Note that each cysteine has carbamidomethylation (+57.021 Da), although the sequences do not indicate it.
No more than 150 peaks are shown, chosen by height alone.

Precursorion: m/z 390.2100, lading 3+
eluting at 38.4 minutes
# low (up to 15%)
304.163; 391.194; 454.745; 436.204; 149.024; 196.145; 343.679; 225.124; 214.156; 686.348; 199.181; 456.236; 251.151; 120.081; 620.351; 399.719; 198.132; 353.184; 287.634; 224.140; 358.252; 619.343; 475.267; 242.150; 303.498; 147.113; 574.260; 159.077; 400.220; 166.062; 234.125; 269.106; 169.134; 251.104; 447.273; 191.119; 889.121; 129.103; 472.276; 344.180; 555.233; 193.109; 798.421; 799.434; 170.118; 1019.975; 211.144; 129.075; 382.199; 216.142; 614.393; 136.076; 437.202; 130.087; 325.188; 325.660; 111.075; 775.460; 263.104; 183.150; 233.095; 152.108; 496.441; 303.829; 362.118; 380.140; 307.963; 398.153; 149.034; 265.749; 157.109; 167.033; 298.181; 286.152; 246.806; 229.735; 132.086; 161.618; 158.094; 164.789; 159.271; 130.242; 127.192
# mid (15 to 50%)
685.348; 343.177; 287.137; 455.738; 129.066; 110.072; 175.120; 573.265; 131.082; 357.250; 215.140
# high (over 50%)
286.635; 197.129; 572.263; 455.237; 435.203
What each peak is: 286.635 (y4++), 572.263 (y4), 455.237 (y7-NH3++), 435.203 (y3), 685.348 (y5), 343.177 (y5++), 287.137 (y4++ isotope), 455.738 (y7-NH3++ isotope), 110.072 (Imm-H), 175.120 (y1), 573.265 (y4 isotope), 215.140 (a2), 304.163 (y2), 454.745 (y7-H2O++), 436.204 (y3 isotope), 343.679 (y5++ isotope), 225.124 (b2-H2O), 214.156 (int(IQ-CO)), 686.348 (y5 isotope), 456.236 (y7-NH3++ 2nd isotope), 251.151 (int(IH)), 399.719 (y6++), 353.184 (b3-H2O), 242.150 (int(IQ)), 400.220 (y6++ isotope), 269.106 (int(HM)), 344.180 (y5++ 2nd isotope), 555.233 (y4-NH3), 216.142 (a2 isotope), 111.075 (Imm-H isotope), 380.140 (int(HME-H2O)), 398.153 (int(HME)), 157.109 (y1-H2O), 286.152 (y2-H2O), 158.094 (y1-NH3)
Match: EIQIIHMER
Estimated probability: 0.99
PTMs: none
Formula: C50H85N15O15S
Theoretical neutral mass: 1167.6070 Da
Error: +1.0 ppm
Matched intensity: 62%
Residues the ladder does not order: E1-Q3

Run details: Organism: Homo sapiens. The data were collected using HCD fragmentation.